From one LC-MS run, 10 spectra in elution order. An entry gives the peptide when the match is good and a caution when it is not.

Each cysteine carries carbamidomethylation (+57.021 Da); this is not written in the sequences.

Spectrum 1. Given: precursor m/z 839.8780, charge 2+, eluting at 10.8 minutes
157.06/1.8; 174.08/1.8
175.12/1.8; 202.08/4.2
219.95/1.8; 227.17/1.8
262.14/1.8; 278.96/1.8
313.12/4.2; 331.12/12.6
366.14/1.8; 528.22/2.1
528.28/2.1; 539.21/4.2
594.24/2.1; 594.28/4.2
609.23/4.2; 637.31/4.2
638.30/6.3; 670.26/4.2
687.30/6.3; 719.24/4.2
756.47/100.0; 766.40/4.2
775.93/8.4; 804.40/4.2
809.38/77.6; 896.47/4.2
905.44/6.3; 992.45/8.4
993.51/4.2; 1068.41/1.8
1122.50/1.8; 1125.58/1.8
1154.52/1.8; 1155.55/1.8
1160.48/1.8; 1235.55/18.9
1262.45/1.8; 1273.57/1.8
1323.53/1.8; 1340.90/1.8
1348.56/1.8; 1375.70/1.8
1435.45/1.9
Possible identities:
- NSEINESTDADLQSR: very likely, 90%
Identified fragments: y11+ at 1235.55, y9+ at 992.45, b6+ at 687.30, y8+ at 905.44, b2+ at 202.08, b3-H2O+ at 313.12, b6-NH3+ at 670.26, y7+ at 804.40, y1+ at 175.12

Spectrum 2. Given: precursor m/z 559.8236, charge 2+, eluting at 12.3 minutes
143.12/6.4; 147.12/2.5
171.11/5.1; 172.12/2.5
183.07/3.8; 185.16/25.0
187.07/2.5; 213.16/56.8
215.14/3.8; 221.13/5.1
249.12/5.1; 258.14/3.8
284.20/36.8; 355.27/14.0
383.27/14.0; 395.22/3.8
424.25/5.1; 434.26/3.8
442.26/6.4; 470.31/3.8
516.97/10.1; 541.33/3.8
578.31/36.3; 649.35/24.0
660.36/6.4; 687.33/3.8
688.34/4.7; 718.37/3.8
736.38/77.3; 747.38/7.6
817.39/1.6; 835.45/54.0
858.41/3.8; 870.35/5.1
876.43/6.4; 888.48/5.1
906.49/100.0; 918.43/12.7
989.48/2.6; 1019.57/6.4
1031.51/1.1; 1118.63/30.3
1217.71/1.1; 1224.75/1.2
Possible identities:
- VLAVSAGSSSIK: near certain, 99%
Identified fragments: y10+ at 906.49, y8+ at 736.38, b2+ at 213.16, y9+ at 835.45, b3+ at 284.20, y6+ at 578.31, a2+ at 185.16, y7+ at 649.35, b4+ at 383.27, internal-AV-CO at 143.12, y11+ at 1019.57, internal-AV at 171.11, y10-H2O+ at 888.48, y4+ at 434.26, b6+ at 541.33, y8-H2O+ at 718.37

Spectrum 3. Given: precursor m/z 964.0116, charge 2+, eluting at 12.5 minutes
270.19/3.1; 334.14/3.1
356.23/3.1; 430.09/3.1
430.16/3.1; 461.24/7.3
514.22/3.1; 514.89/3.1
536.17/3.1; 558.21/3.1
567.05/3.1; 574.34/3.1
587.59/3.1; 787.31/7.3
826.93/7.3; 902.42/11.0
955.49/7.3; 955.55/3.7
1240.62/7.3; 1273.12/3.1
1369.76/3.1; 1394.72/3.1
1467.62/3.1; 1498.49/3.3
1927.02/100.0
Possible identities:
- KNEGESEKPQILLDAQK: very likely, 90%
Identified fragments: prec+ at 1927.02, b8+ at 902.42, y4+ at 461.24, b15++ at 826.93, prec-NH3++ at 955.49, b11+ at 1240.62, internal-NEGE at 430.16, y12+ at 1369.76

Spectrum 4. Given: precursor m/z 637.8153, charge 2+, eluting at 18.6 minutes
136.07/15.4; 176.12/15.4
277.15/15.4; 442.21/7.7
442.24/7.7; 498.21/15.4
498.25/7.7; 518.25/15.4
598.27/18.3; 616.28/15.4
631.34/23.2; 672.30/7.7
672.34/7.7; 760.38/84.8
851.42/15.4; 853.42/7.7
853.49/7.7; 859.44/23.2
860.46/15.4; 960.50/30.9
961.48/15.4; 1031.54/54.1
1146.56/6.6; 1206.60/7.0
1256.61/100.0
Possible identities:
- QDATVELDLDR: near certain, 99%
Identified fragments: y6+ at 760.38, y9+ at 1031.54, y8+ at 960.50, y5+ at 631.34, y7+ at 859.44, b5-NH3+ at 498.21, y4+ at 518.25, y10+ at 1146.56

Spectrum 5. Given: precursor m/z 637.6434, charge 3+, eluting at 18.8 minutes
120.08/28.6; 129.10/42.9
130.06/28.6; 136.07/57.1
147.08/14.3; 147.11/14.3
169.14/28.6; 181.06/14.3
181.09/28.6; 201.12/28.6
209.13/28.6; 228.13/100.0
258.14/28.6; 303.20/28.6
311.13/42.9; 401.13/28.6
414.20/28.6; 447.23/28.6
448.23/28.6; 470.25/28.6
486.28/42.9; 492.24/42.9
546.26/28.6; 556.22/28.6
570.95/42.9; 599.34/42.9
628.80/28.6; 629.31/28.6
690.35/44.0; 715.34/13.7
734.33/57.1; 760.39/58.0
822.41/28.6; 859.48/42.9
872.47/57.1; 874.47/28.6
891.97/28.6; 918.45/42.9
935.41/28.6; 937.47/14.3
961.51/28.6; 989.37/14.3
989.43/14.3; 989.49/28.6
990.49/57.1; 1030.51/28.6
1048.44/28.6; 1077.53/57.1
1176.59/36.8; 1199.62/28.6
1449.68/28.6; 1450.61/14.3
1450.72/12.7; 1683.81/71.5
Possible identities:
- VQAYASDVSDDSLIHYK: very likely, 90%
Identified fragments: b2+ at 228.13, y15+ at 1683.81, imm Y at 136.07, y8+ at 990.49, y9+ at 1077.53, y1-H2O+ at 129.10, y10+ at 1176.59, y3+ at 447.23, y13+ at 1449.68, y2-NH3++ at 147.08, y1+ at 147.11

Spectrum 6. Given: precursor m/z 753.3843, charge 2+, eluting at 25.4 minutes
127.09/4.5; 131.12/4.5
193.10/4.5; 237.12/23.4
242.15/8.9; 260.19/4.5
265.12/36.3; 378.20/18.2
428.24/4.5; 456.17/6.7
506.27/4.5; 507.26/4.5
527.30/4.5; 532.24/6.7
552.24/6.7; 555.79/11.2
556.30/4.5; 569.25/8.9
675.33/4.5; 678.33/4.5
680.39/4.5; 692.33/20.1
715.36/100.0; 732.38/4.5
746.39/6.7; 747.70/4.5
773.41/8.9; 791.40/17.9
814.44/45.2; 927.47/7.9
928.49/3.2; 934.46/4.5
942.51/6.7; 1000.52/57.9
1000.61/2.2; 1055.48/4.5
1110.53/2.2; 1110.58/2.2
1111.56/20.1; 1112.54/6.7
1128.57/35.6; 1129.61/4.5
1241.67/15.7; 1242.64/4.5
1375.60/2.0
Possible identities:
- TYIQWVPEDNLK: near certain, 99%
Identified fragments: y6+ at 715.36, y8+ at 1000.52, y7+ at 814.44, b2+ at 265.12, y9+ at 1128.57, a2+ at 237.12, b5+ at 692.33, b3+ at 378.20, b6+ at 791.40, y10+ at 1241.67, y9-H2O++ at 555.79, b6-H2O+ at 773.41, y2+ at 260.19, b4+ at 506.27, internal-IQWV at 527.30, y9-H2O+ at 1110.58

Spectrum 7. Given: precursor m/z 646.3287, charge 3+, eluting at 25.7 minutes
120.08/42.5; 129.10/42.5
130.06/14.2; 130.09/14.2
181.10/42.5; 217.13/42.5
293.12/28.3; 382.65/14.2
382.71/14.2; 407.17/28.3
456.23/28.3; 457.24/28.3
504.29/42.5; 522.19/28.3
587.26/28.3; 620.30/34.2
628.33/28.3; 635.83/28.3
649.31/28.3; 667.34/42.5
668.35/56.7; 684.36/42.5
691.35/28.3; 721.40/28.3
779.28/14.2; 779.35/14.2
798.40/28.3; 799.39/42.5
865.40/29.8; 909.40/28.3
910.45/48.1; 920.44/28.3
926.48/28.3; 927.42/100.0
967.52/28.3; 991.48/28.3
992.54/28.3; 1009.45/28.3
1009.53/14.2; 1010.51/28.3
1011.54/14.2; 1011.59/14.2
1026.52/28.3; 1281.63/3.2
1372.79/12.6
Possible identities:
- YKEFVPFVENSYISSK: very likely, 90%
Identified fragments: imm F at 120.08, y1-H2O+ at 129.10, b5+ at 667.34, y6+ at 684.36, b7++ at 456.23, y11++ at 635.83, y7+ at 798.40, b8-H2O+ at 992.54, y9+ at 1026.52, b6++ at 382.71

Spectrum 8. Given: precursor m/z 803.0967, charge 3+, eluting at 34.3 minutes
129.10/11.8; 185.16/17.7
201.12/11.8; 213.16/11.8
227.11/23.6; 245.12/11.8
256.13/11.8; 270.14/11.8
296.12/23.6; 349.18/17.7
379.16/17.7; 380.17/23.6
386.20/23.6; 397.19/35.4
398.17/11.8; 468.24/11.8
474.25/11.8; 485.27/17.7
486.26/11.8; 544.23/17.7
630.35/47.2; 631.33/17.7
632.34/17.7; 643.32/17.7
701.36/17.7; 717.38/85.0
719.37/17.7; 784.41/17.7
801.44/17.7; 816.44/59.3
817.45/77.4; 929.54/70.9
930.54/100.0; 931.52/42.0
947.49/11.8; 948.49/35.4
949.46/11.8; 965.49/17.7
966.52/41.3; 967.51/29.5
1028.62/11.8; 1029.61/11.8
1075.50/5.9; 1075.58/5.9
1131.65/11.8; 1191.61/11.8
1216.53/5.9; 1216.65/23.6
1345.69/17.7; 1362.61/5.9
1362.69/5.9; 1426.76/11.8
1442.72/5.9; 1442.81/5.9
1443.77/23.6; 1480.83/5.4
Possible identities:
- LASNVSFVFPESTVIVSPALDSK: very likely, 90%
Identified fragments: y7+ at 717.38, y9+ at 929.54, y8+ at 816.44, y6+ at 630.35, b9-NH3+ at 948.49, b4+ at 386.20, y3+ at 349.18, b5+ at 485.27, b7-H2O+ at 701.36, b7+ at 719.37, b5-NH3+ at 468.24, b9-H2O+ at 947.49, y10+ at 1028.62, b11+ at 1191.61

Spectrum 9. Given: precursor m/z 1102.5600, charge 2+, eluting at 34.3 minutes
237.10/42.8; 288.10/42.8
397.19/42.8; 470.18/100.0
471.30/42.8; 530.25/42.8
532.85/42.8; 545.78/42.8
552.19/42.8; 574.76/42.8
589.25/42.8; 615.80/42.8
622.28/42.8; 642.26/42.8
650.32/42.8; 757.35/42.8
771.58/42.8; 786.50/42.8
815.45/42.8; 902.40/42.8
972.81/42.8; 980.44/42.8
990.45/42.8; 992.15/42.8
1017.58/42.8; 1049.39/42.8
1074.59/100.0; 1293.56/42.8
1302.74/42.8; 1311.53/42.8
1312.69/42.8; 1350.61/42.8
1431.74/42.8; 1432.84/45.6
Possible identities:
- ETGEAITAEDIGCAGAITALLK: toss-up, 60%
Identified fragments: b5-H2O+ at 470.18, y11+ at 1074.59, y8+ at 786.50, b9+ at 902.40, y14+ at 1431.74

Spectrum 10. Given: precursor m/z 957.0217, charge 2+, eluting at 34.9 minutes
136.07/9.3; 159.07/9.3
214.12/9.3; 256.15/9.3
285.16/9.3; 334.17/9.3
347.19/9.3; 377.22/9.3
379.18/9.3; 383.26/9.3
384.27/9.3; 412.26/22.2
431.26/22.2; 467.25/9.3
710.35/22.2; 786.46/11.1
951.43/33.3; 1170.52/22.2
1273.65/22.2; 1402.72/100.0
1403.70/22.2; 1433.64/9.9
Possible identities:
- VNALLPGLIAETEMGASVK: toss-up, 60%
Identified fragments: y14+ at 1402.72, y9+ at 951.43, internal-NALL at 412.26, b2+ at 214.12, b3+ at 285.16

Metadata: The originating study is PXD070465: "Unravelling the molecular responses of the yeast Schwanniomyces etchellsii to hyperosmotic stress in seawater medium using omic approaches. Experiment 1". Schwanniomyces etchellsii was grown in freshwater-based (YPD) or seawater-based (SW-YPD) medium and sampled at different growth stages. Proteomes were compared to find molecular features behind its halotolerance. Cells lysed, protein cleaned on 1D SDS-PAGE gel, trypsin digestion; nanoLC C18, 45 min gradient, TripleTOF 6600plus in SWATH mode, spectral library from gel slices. Sample details: organism: Schwanniomyces etchellsii; strain: CECT 11406; material: yeast cells. Digestion was done with trypsin. Instrument used: TripleTOF 6600+.